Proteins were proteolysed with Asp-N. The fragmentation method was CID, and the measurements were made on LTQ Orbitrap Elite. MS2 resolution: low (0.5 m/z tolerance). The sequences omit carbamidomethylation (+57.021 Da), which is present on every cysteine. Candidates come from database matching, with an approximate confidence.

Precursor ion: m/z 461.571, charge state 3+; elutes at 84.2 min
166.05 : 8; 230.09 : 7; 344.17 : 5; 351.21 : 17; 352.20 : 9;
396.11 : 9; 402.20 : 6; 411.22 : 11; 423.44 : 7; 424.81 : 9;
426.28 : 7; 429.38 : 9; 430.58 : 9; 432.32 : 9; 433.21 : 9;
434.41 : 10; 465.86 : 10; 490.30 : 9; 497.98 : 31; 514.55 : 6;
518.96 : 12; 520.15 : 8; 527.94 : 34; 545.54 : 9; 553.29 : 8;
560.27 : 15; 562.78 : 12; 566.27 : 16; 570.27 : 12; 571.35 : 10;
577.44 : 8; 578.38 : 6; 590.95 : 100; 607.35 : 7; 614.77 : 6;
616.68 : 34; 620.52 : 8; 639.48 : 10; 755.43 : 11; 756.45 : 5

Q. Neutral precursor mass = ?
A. Applying (m/z − 1.00728) × 3 yields 1381.691 Da.

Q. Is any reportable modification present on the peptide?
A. No, none.

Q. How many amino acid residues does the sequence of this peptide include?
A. It contains 12 residues.

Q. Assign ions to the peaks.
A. y7^2 at 432.32, y8^2 at 497.98, y9^2 at 562.78, y10^2 at 590.95, b6 at 607.35, b8^2 at 424.81, b10^2 at 545.54

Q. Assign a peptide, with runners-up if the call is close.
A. DSGEMSLQKLFK (secure, 99%)

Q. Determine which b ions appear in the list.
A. b6, b8 and b10.